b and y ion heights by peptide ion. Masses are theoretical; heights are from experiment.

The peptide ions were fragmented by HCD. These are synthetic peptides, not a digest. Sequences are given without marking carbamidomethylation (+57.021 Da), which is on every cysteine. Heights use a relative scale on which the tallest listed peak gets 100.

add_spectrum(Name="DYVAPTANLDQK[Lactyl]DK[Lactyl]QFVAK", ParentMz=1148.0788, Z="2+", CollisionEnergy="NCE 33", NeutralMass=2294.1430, mass=[147.113, 218.150, 279.098, 317.218, 378.166, 449.203, 464.287, 592.345, 792.461, 907.488, 923.981, 959.499, 1039.507, 1107.604, 1235.663, 1350.690, 1463.774, 1577.817, 1846.954], relInt=[24, 30, 100, 12, 48, 14, 17, 12, 16, 17, 11, 7, 10, 11, 16, 32, 16, 20, 24], ion=["y1+", "y2+", "b2+", "y3+", "b3+", "b4+", "y4+", "y5+", "y6+", "y7+", "y15++", "y16++", "b17++", "y8+", "y9+", "y10+", "y11+", "y12+", "y15+"])

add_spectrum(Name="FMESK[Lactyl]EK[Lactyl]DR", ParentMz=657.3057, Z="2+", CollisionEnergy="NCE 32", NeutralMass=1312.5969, mass=[175.119, 279.116, 290.146, 408.159, 410.214, 453.730, 490.262, 518.251, 583.772, 619.305, 695.307, 819.421, 824.349, 906.453, 1024.466, 1035.495, 1166.536], relInt=[44, 39, 15, 6, 1, 8, 30, 4, 8, 37, 2, 18, 2, 70, 1, 100, 14], ion=["y1+", "b2+", "y2+", "b3+", "y5++", "y6++", "y3+", "y7++", "y8++", "y4+", "b5+", "y5+", "b6+", "y6+", "b7+", "y7+", "y8+"])

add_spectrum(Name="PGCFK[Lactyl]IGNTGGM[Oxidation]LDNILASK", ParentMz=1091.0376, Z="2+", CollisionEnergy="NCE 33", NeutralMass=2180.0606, mass=[147.113, 155.081, 234.145, 305.182, 418.266, 645.393, 760.420, 832.402, 873.504, 1134.582, 1406.694, 1519.778], relInt=[43, 19, 69, 74, 57, 50, 19, 100, 30, 20, 57, 37], ion=["y1+", "b2+", "y2+", "y3+", "y4+", "y6+", "y7+", "b7+", "y8+", "y11+", "y14+", "y15+"])

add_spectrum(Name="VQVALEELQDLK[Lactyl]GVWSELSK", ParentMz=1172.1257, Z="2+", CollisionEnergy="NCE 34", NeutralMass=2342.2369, mass=[147.113, 228.134, 234.145, 327.203, 347.229, 398.240, 476.271, 511.324, 563.304, 640.366, 731.383, 749.383, 769.409, 848.451, 905.473, 1105.589, 1218.673, 1333.700, 1461.758, 1574.842, 1703.885, 1832.928], relInt=[7, 100, 19, 36, 19, 22, 13, 7, 32, 5, 3, 47, 8, 8, 41, 19, 12, 16, 11, 9, 5, 5], ion=["y1+", "b2+", "y2+", "b3+", "y3+", "b4+", "y4+", "b5+", "y5+", "b6+", "y12++", "y6+", "b7+", "y7+", "y8+", "y9+", "y10+", "y11+", "y12+", "y13+", "y14+", "y15+"])